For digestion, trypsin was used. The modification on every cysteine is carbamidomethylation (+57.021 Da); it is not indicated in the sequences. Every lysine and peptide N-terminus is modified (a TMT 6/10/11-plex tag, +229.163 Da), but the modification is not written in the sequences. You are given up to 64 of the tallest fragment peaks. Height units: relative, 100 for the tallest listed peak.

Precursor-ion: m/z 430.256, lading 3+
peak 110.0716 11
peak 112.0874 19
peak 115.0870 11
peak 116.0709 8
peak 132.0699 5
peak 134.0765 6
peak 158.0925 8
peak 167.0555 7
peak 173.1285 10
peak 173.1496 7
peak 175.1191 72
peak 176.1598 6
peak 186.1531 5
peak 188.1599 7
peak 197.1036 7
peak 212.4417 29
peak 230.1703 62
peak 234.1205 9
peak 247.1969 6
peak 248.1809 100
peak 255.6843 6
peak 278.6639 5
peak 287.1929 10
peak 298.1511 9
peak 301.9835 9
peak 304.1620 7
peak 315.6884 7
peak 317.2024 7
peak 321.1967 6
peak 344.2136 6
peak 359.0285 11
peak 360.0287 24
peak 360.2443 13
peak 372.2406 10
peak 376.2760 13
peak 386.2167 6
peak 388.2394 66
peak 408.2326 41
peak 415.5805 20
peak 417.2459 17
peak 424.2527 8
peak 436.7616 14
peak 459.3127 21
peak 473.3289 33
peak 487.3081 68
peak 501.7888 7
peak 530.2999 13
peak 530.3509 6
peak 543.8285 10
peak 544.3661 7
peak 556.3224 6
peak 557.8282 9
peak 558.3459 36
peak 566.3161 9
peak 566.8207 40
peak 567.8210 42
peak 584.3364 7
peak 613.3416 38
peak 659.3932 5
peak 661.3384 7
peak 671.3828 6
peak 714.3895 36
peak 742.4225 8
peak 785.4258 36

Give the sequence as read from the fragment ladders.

The precursor ion at m/z 430.256 carries charge 3+, so its neutral mass is 1287.746 Da.

y series, C-terminal residue first, counted from water plus a proton (19.018):
y1 175.1191: +156.1013 = R
y2 304.1620: +129.0429 = E
y3 417.2459: +113.0839 = L/I
Final y -> MH+: 871.51 = residues left unassigned

From the N-terminus, the b series, with one proton (1.007) as its origin:
b1 287.1929: +286.1856 = G with the terminal +229.16
b2 388.2394: +101.0465 = T
b3 487.3081: +99.0687 = V
b4 558.3459: +71.0378 = A
b5 659.3932: +101.0473 = T

From b 659.3932, y 417.2459 and the neutral mass: 213.12 = perhaps G + R, or N + V (order unknown)

Result: GTVAT(213.12 Da)LER, incomplete where a mass is shown. Leu and Ile weigh the same, so both are written L.

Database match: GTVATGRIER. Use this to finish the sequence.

The gap of 213.12 is GR, calculated 213.123.
Peptide mass: 1287.746 Da (calculated).

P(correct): 0.99
Peak identities: 175.12 -> y(1) +R, 304.16 -> y(2) +E, 417.25 -> y(3) +I, 315.69 -> y(5)²⁺ +GR, 501.79 -> y(9)²⁺, 287.19 -> b(1) +G, 388.24 -> b(2) +T, 487.31 -> b(3) +V, 558.35 -> b(4) +A, 659.39 -> b(5) +T, 436.76 -> b(7)²⁺ +GR, 557.83 -> b(9)²⁺ +IE, 158.09 -> y(1)-NH3, 556.32 -> y(4)-NH3, 278.66 -> y(4)-NH3²⁺, 613.34 -> y(5)-NH3, 714.39 -> y(6)-NH3, 785.43 -> y(7)-NH3, 360.24 -> a(2), 459.31 -> a(3), 530.35 -> a(4), 424.25 -> precursor-H2O³⁺, 386.22 -> int(ATGR), 112.09 -> imm. R-NH3, 230.17 -> whole tag